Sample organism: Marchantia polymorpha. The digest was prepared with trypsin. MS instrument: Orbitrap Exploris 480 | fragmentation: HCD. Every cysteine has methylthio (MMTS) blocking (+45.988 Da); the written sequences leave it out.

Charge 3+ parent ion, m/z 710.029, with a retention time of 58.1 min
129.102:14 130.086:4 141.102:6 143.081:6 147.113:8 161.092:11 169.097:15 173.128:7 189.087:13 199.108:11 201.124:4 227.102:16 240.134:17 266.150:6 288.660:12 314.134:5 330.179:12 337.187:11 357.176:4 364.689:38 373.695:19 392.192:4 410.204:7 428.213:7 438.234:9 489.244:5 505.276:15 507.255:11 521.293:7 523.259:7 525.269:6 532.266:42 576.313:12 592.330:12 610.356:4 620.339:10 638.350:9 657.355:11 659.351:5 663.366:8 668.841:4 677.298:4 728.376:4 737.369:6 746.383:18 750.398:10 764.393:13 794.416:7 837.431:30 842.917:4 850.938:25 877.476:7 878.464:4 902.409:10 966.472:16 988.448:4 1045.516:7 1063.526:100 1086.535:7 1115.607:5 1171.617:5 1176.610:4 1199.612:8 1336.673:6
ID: STPAAPPAATSLPESSAATTTAK
Estimated confidence: 99%
PTMs: none; Elemental formula: C90H150N24O35; Calculated monoisotopic mass: 2127.0695 Da; Explained intensity: 69%; Bonds covered: 14 of 22; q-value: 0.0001; Protein: Membrane insertase YidC/Oxa/ALB C-terminal domain-containing protein (AXG93_1193s1020, A0A176WNI3); Residues: 396-418; Measured neutral mass: 2127.065 Da; Residues the ladder does not order: S1-T2, P3-A4, P7-A9, T10-S11, T19-A22
Explained peaks:
129.102 14 y1-H2O
130.086 4 y1-NH3
141.102 6 internal PA-CO
143.081 6 internal AA
147.113 8 y1
161.092 11 a2
169.097 15 internal PA
173.128 7 none
189.087 13 b2
199.108 11 internal TP
201.124 4 y2-NH3
227.102 16 internal PE
240.134 17 internal PAA
266.150 6 internal APP
288.660 12 none
314.134 5 internal PES
330.179 12 none
337.187 11 internal PAAP
357.176 4 b4
364.689 38 none
373.695 19 none
392.192 4 none
410.204 7 b5-H2O
428.213 7 b5
438.234 9 internal PPAAT
489.244 5 none
505.276 15 internal PAAPPA
507.255 11 b6-H2O
521.293 7 y5
523.259 7 y11-H2O(2+)
525.269 6 b6
532.266 42 y11(2+)
576.313 12 none
592.330 12 y6
610.356 4 none
620.339 10 none
638.350 9 none
657.355 11 none
659.351 5 none
663.366 8 y7
668.841 4 none
677.298 4 none
728.376 4 none
737.369 6 none
746.383 18 b9-H2O
750.398 10 y8
764.393 13 b9
794.416 7 none
837.431 30 y9
842.917 4 none
850.938 25 y18(2+)
877.476 7 none
878.464 4 none
902.409 10 none
966.472 16 y10
988.448 4 none
1045.516 7 y11-H2O
1063.526 100 y11
1086.535 7 none
1115.607 5 none
1171.617 5 none
1176.610 4 y12
1199.612 8 none
1336.673 6 none
Likely interfering peptide: RDQNYPGAIAIHHPNVAEK, 3+, precursor 710.70. Ions: 657.355 = y6; 677.298 = b5; 794.416 = y7; 902.409 = b8; 1086.535 = b10; 1199.612 = b11; 1336.673 = b12